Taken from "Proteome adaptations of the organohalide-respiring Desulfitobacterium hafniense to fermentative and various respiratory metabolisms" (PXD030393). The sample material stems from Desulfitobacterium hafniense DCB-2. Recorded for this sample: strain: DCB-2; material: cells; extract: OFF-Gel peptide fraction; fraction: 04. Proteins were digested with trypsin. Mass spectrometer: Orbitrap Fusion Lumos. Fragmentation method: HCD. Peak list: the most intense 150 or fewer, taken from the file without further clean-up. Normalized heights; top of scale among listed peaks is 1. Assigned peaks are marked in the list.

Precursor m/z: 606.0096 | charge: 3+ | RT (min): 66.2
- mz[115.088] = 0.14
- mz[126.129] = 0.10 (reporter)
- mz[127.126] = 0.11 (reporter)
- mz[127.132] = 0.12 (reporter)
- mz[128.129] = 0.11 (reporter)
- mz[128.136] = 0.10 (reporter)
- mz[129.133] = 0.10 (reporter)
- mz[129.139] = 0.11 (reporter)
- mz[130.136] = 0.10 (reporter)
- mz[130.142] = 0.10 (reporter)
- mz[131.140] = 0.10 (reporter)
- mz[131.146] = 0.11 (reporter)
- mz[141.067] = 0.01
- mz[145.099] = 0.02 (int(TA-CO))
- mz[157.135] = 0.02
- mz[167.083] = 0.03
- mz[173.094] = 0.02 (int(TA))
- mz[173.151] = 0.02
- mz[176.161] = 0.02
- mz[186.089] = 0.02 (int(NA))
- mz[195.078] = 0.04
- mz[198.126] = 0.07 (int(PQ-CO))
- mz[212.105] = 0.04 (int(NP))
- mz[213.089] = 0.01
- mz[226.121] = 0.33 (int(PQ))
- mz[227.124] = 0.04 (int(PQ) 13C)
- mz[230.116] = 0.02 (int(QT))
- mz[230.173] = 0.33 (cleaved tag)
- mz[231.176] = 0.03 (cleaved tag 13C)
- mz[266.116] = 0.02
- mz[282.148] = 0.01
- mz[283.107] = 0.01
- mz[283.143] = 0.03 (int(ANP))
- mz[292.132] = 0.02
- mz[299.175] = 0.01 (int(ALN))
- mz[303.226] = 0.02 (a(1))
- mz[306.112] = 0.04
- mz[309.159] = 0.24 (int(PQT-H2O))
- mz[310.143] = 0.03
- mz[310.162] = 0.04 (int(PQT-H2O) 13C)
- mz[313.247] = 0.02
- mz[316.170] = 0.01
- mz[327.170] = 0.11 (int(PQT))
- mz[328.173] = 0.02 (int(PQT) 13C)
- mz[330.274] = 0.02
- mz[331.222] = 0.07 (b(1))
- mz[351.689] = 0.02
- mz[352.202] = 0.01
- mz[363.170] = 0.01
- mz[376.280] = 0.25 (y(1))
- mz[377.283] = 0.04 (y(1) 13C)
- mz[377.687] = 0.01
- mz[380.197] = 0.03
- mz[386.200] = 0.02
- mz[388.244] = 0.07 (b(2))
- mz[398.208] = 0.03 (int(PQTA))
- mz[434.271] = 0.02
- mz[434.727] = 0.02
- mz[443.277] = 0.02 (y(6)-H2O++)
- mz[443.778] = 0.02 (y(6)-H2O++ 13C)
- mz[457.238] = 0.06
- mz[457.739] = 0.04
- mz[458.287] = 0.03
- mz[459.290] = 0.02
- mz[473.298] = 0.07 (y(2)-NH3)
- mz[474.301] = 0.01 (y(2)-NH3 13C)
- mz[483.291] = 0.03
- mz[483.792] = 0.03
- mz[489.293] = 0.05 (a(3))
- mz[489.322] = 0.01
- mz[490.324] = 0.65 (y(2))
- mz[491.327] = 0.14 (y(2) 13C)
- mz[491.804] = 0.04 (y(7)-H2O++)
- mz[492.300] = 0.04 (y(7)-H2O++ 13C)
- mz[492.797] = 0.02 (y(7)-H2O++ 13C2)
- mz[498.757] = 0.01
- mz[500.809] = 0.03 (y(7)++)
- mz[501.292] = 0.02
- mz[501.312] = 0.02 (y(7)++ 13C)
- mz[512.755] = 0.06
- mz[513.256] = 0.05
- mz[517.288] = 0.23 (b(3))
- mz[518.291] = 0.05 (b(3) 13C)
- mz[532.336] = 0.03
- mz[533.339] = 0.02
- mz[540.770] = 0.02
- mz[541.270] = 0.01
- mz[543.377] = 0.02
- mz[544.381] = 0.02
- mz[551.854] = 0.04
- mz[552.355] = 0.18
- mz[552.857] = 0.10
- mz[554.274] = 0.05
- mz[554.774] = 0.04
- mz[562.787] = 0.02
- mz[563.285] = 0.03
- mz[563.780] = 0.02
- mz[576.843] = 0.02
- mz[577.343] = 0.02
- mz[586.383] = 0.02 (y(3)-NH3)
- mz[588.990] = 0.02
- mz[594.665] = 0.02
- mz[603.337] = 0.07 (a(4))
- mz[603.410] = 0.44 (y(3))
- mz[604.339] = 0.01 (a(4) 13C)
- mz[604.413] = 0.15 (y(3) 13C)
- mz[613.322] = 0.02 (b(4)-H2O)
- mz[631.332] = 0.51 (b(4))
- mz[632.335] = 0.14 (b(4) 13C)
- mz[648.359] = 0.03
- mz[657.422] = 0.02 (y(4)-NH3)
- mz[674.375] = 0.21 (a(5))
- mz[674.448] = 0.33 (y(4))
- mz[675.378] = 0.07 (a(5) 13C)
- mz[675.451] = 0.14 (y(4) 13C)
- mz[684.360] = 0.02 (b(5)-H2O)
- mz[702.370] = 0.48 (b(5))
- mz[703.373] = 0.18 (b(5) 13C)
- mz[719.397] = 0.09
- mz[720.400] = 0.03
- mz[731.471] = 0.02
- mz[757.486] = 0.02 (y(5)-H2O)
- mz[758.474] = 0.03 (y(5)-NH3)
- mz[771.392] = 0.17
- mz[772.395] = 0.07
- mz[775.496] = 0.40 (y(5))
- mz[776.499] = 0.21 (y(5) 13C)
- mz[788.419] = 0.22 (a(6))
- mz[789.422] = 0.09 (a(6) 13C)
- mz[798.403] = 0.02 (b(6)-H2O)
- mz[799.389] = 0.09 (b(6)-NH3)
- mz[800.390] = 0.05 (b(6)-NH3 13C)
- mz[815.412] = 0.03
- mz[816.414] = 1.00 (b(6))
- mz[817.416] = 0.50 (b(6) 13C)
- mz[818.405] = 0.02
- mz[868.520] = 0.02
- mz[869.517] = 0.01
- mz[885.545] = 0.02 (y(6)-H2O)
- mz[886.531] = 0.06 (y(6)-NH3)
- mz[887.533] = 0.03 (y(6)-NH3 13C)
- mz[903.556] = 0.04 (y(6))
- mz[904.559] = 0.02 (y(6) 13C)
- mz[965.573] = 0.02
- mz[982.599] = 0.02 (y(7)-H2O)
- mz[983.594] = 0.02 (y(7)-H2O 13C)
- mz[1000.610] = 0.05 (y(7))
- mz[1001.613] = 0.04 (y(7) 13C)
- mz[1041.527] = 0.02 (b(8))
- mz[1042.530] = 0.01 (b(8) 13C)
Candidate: [TMT6plex]-TGENANPQTALNK[TMT6plex] [0.99]
PTMs: a TMT 6/10/11-plex tag on the N-terminus and a TMT 6/10/11-plex tag on K13
Chemical formula: C71[13C]8H132N20[15N]2O26
Intensity explained: 83%
Backbone bonds with an ion: 12 of 12
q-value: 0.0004
Taxon: Desulfitobacterium hafniense
Observed mass: 1815.007 Da
Residues the ladder does not order: none